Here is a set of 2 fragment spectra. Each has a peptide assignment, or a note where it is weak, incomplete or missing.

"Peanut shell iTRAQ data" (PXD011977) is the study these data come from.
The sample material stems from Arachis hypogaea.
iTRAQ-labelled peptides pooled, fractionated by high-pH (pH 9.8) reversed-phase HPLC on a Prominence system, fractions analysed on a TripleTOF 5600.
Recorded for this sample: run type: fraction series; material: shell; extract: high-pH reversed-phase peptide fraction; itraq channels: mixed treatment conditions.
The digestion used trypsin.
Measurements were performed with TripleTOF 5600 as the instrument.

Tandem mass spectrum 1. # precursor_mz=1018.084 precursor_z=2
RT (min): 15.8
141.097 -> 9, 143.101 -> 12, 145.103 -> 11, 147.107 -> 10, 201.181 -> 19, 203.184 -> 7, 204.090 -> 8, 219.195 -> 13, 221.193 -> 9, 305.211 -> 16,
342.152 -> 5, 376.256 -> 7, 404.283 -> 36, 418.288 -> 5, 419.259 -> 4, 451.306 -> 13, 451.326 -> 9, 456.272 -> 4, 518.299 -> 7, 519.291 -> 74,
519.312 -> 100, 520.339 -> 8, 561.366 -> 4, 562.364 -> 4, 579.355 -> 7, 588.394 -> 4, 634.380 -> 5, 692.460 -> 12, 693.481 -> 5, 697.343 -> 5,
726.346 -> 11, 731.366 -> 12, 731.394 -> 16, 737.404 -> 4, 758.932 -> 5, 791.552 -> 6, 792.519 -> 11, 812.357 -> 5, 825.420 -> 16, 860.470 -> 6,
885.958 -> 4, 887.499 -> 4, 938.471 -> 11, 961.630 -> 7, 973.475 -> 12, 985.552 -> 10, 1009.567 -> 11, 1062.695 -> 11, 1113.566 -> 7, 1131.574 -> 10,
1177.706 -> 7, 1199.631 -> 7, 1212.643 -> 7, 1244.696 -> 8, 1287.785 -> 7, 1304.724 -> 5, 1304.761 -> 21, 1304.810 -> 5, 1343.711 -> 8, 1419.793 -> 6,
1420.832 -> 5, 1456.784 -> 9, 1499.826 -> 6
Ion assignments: 451.326 is y1, 692.460 is y3, 961.630 is y6, 1062.695 is y7, 1304.761 is y9, 1419.793 is y10, 758.932 is y11++, 404.283 is b1, 519.312 is b2, 731.394 is b4, 973.475 is b6, 1131.574 is b8, 1343.711 is b10, 1456.784 is b11, 561.366 is y2-H2O, 1499.826 is y11-NH3, 1113.566 is b8-H2O, 1009.567 is precursor-NH3++, 305.211 is cleaved tag
Leading candidate: (itraq8)-VDPN(deam)QNTGIVIQK(itraq8)
Estimated probability: 0.80
Also possible: (itraq8)-VDPNQN(deam)TGIVIQK(itraq8), probability 0.15
The site of the modification is ambiguous.

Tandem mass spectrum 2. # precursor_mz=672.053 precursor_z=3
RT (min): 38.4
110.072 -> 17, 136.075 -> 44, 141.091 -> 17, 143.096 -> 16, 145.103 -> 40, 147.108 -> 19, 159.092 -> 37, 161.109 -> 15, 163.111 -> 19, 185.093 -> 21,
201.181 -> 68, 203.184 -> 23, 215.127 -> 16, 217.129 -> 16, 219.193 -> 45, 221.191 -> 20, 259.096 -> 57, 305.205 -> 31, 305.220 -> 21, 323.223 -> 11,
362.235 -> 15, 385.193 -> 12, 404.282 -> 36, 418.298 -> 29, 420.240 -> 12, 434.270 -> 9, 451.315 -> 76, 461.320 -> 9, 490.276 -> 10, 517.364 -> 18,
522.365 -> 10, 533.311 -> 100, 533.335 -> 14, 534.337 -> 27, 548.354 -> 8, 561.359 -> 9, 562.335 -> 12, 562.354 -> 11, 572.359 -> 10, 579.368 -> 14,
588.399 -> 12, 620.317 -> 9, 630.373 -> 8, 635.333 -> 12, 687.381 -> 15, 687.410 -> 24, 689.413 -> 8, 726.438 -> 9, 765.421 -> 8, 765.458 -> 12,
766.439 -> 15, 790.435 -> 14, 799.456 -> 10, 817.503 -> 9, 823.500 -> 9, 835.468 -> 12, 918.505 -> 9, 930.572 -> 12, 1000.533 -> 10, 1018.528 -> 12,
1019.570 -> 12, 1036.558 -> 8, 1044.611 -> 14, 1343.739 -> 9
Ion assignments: 451.315 is y1, 579.368 is y2, 726.438 is y3, 823.500 is y4, 404.282 is b1, 517.364 is b2, 588.399 is b3, 930.572 is b7, 1044.611 is b8, 562.354 is y2-NH3, 799.456 is b6-H2O
Leading candidate: (itraq8)-VLAN(deam)GGINFPFQK(itraq8)
Estimated probability: 0.75
Also possible: (itraq8)-VLANGGIN(deam)FPFQK(itraq8), probability 0.20
The site of the modification is ambiguous.